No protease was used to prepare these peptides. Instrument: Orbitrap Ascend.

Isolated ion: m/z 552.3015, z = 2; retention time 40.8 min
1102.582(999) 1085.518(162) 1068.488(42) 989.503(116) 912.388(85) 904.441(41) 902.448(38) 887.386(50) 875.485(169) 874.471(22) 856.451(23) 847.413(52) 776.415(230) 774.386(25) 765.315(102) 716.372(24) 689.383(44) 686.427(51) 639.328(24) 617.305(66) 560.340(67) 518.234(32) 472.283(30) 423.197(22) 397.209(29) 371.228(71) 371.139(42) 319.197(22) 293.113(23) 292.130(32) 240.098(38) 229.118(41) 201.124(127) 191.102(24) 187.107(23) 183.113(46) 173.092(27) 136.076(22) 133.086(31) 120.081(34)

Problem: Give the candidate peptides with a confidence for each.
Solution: EVVSELQTAK
Confidence: very high
Runners-up: none in contention

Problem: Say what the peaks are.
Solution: 201.12 is a2, 229.12 is b2, 319.20 is y3, 397.21 is b4-H2O, 560.34 is y5, 689.38 is y6, 776.42 is y7, 875.49 is y8

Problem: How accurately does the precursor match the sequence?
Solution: The calculated m/z equals 552.3008; accordingly, the error equals +1.3 ppm.